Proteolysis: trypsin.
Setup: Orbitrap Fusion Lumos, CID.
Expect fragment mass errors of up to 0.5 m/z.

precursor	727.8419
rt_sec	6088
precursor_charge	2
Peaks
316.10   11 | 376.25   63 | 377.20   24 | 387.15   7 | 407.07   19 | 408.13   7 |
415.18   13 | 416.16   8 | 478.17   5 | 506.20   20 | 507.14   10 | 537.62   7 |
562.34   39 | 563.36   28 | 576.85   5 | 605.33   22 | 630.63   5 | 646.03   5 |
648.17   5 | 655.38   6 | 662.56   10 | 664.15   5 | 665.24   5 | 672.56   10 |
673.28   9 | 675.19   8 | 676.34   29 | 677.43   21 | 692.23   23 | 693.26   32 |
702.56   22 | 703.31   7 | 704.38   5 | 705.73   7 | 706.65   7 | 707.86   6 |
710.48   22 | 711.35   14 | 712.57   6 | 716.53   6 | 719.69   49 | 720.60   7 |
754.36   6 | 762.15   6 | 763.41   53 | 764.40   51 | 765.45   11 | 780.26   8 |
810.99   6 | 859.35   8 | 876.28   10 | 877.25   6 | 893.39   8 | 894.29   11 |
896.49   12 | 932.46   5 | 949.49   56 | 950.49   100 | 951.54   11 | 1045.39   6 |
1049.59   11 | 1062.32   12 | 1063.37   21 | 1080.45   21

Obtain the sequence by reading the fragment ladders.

Charge 2+ and m/z 727.8419 put the neutral mass of the precursor at 1453.669 Da.

y series, read from the C-terminus, beginning at water plus a proton (19.018):
y1 376.25: +357.23 = K(+229.16)
y2 562.34: +186.09 = W
y3 676.34: +114.00 = N
y4 763.41: +87.07 = S
y5 949.49: +186.08 = W
Interval from the last y ion to the full peptide (MH+): 505.19 = residues not identified by this step

b ladder as read from the N-terminus, with a proton (1.007) as the base:
b? 407.07: +406.06 = residues not identified by this step
b? 506.20: +99.13 = V
b? 692.23: +186.03 = W
b? 893.39: +201.16 = possibly N + S
Gap from the last b ion to MH+ - H2O: 543.28 = possibly K(+229.16) + W

So far the sequence reads <gap 406.06>VWSNWK[TMT6plex], with masses in place of the unread parts.

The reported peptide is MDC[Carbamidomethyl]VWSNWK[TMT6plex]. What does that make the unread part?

406.06 = MDC[Carbamidomethyl] (calculated 406.098)
The whole peptide comes to 1453.669 Da, against 1453.669 measured.

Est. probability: 99%
Assignments:
- y1, 376.25
- b3, 407.07
- b3 iso1, 408.13
- a4, 478.17
- b4, 506.20
- y2, 562.34
- y8++, 662.56
- y3, 676.34
- b5, 692.23
- precursor-NH3++, 719.69
- y4, 763.41
- b7-NH3, 876.28
- b7-NH3 iso1, 877.25
- b7, 893.39
- y5-NH3, 932.46
- y5, 949.49
- b8-NH3, 1062.32